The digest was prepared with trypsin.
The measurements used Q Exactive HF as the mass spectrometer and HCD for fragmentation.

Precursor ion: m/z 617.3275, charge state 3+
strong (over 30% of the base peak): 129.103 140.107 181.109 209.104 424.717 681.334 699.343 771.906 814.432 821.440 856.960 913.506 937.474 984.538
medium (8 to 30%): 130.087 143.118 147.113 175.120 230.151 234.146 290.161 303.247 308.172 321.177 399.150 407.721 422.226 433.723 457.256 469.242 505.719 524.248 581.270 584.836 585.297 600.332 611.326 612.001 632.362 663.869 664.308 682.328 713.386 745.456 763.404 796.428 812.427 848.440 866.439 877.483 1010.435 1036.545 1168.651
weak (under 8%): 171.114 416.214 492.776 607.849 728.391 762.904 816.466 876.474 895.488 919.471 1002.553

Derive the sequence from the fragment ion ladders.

Precursor (3+) at m/z 617.3275: neutral mass 1848.961 Da.

y series, C-terminal end first, starting from the mass of water plus a proton (19.018):
y1 147.113: +128.095 = K
y2 234.146: +87.033 = S
y3 321.177: +87.031 = S
y4 422.226: +101.049 = T
y6 713.386: +291.160 = possibly K + Y
y7 814.432: +101.046 = T
y8 913.506: +99.074 = V
y9 984.538: +71.032 = A
y? 1168.651: +184.113 = possibly A + L/I
The gap from the last y ion to the whole peptide (MH+) is 681.32, which corresponds to an unassigned stretch

b ions in order from the N-terminus, measured from a proton (1.007):
b2 209.104: +208.097 = possibly A + H
b3 308.172: +99.068 = V
b5 524.248: +216.076 = possibly C + L/I, or D + T, or E + S
b6 581.270: +57.022 = G
b? 866.439: +285.169 = an unassigned stretch
b? 937.474: +71.035 = A
b? 1036.545: +99.071 = V

b 581.270 plus y 1168.651 differs from the neutral mass plus two protons by 101.05 = T

Combined: <208.097>V<216.076>GT<184.113>AVT<291.160>TSSK. These steps give only the mass of each gap.

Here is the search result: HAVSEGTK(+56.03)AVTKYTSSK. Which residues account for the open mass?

HA weighs 208.096, for the gap of 208.097.
SE weighs 216.075, for the gap of 216.076.
K(+56.03) weighs 184.121, for the gap of 184.113.
KY weighs 291.158, for the gap of 291.160.
Total: 1848.958 Da calculated, 1848.961 Da from the precursor.

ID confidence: 0.90
Peak annotations: 129.10 y1-H2O, 130.09 y1-NH3, 143.12 int. AV-CO, 147.11 y1, 171.11 int. AV, 181.11 a2, 209.10 b2, 230.15 int. TK, 234.15 y2, 290.16 b3-H2O, 308.17 b3, 321.18 y3, 407.72 y7++, 422.23 y4, 424.72 b8-H2O++, 433.72 b8++, 457.26 y8++, 469.24 b9++, 492.78 y9++, 524.25 b5, 581.27 b6, 584.84 y10++, 611.33 parent-H2O+++, 663.87 y12++, 664.31 b7-H2O, 713.39 y6, 728.39 y13++, 762.90 y14-H2O++, 771.91 y14++, 796.43 y7-H2O, 814.43 y7, 821.44 y15++, 856.96 y16++, 866.44 b8, 895.49 y8-H2O, 913.51 y8, 919.47 b9-H2O, 937.47 b9, 984.54 y9, 1036.55 b10, 1168.65 y10